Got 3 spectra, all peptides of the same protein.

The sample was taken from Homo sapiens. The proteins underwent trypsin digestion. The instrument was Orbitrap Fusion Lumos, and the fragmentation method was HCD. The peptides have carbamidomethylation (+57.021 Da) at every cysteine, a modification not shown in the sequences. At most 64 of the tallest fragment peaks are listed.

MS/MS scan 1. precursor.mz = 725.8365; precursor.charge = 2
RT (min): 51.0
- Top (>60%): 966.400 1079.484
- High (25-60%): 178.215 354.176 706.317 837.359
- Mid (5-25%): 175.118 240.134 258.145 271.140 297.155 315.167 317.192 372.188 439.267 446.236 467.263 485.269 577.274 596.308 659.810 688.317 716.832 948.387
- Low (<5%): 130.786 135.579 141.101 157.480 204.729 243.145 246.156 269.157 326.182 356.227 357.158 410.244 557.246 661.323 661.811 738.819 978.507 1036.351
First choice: EK(+114.04)LEMEMEAAR
Match probability: 99%
Explained peaks:
y1	175.118
y2	246.156
y3	317.192
b2-H2O	354.176
int K(+114.04)L	356.227
b2	372.188
y4	446.236
b3-H2O	467.263
b3	485.269
y5	577.274
b4-H2O	596.308
y10 2+	661.323
y6	706.317
precursor-H2O 2+	716.832
y7	837.359
y8-H2O	948.387
y8	966.400
y9	1079.484

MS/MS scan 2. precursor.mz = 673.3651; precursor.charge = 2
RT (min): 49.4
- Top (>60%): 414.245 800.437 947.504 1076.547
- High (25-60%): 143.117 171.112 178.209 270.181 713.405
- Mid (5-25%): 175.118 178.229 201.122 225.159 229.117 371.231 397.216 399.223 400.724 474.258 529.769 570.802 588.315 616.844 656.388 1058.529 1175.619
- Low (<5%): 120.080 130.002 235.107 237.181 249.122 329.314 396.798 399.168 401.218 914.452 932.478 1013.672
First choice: GIVEFSGK(+114.04)PAAR
Match probability: 99%
Explained peaks:
immonium F	120.080
a2	143.117
b2	171.112
y1	175.118
int VE-CO	201.122
int VE	229.117
int FS	235.107
b3	270.181
a4	371.231
y4-NH3	397.216
b4	399.223
y7 2+	400.724
y4	414.245
y8 2+	474.258
y9-H2O 2+	529.769
y10 2+	588.315
y5	656.388
y6	713.405
y7	800.437
b8	932.478
y8	947.504
y9-H2O	1058.529
y9	1076.547
y10	1175.619

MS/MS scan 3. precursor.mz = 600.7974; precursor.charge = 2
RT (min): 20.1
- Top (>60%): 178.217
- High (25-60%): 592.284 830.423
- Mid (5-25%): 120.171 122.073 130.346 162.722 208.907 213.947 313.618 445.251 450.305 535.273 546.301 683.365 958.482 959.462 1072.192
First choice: NQQFHK(+114.04)ER
Match probability: 99%
Explained peaks:
y7-NH3 2+	535.273
y3	546.301
precursor-NH3 2+	592.284
y4	683.365
y5	830.423
y6	958.482

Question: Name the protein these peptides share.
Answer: Non-POU domain-containing octamer-binding protein (NONO, Q15233).

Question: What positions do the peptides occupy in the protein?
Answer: GIVEFSGKPAAR (191-202), NQQFHKER (244-251), EKLEMEMEAAR (294-304).

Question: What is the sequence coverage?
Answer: Coverage by residue: 31 of 471 (7%).